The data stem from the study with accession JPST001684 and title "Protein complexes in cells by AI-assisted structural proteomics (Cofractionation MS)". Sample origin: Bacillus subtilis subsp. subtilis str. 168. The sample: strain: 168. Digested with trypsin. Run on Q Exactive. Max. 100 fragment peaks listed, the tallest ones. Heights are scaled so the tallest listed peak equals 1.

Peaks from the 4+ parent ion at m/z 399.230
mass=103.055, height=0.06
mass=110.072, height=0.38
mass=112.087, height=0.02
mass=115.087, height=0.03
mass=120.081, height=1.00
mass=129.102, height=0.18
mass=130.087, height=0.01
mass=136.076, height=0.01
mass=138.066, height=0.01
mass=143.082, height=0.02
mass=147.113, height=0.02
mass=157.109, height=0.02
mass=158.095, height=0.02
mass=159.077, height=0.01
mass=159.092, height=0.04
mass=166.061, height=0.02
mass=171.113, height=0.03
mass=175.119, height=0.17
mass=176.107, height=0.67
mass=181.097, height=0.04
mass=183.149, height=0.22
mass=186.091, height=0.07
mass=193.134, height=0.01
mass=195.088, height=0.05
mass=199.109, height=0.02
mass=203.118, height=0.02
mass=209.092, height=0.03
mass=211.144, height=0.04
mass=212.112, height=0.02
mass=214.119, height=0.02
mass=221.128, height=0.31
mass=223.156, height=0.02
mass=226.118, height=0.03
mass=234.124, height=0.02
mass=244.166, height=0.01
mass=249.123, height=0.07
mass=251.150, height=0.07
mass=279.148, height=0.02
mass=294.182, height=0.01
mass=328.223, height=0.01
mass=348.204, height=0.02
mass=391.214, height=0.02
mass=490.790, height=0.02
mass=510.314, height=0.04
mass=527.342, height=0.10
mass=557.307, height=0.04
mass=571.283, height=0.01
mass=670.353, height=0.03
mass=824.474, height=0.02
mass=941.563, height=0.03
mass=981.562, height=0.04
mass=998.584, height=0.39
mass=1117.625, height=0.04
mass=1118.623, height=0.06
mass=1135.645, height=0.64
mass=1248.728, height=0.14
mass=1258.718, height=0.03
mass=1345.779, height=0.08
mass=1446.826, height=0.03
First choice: FTPLHGTANKPVRR
Conf.: very strong
Formula: C71H116N24O18
Matched intensity: 73%
Precursor neutral mass: 1592.891 Da
Order taken from the database: T7-N9, P11-R13
Fragment assignments:
| m/z | ion |
|---|---|
| 110.072 | imm. H |
| 112.087 | imm. R-NH3 |
| 120.081 | imm. F |
| 157.109 | y1-H2O+ |
| 159.077 | int(GT) |
| 171.113 | int(TP-CO) |
| 175.119 | y1+ |
| 181.097 | int(TP-H2O) |
| 183.149 | int(PL-CO) |
| 195.088 | int(HG) |
| 199.109 | int(TP) |
| 211.144 | int(PL) |
| 221.128 | a2+ |
| 223.156 | int(LH-CO) |
| 249.123 | b2+ |
| 251.150 | int(LH) |
| 328.223 | y5++ |
| 348.204 | int(PLH) |
| 490.790 | y9-H2O++ |
| 510.314 | y4-NH3+ |
| 527.342 | y4+ |
| 941.563 | y8+ |
| 981.562 | y9-NH3+ |
| 998.584 | y9+ |
| 1117.625 | y10-H2O+ |
| 1118.623 | y10-NH3+ |
| 1135.645 | y10+ |
| 1248.728 | y11+ |
| 1345.779 | y12+ |
| 1446.826 | y13+ |